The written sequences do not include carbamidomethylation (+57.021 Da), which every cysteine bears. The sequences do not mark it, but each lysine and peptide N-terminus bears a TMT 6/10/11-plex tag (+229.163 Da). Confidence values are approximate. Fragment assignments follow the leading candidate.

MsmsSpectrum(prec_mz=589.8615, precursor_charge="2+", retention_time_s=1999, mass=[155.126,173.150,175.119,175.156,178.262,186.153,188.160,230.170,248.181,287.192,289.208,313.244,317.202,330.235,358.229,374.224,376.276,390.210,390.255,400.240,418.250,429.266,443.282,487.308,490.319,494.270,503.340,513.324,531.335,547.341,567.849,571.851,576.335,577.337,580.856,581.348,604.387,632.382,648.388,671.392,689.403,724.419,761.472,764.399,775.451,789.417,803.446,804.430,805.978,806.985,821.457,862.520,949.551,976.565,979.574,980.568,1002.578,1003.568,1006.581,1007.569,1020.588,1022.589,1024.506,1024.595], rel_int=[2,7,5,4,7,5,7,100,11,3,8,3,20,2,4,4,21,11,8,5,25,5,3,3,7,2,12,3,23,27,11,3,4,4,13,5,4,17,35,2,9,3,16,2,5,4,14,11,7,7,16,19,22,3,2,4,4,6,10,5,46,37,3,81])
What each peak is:
- cleaved tag, 230.170
- y4, 648.388
- y3, 547.341
- b2, 418.250
- b3, 531.335
- y1, 376.276
- b1, 317.202
- y6, 862.520
- b4, 632.382
- y5, 761.472
- b6, 803.446
- p-H2O²⁺, 580.856
- a3, 503.340
- b5, 689.403
- a1, 289.208
- a2, 390.255
- y2, 490.319
- p-NH3²⁺, 581.348
- b2-H2O, 400.240
- a6, 775.451
- a4, 604.387
- b3-H2O, 513.324
- b5-H2O, 671.392
Matches:
1) STLTGNK (99%)
PTMs: only the fixed ones | Molecular formula: C45[13C]8H93N11[15N]2O16 | Intensity explained: 51% | Protein's organism: Cricetulus griseus | Measured neutral mass: 1177.708 Da | Residues the ladder does not order: none

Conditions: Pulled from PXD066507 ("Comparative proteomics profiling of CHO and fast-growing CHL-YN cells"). Species: Cricetulus griseus. Sample conditions: tmt channels: CHO-K1-IgG cells, CHL-YN-IgG cells, lung tissue (triplicates); fraction: 12. Proteolysis was carried out with trypsin. MS/MS on Orbitrap Fusion Lumos, fragmentation by HCD.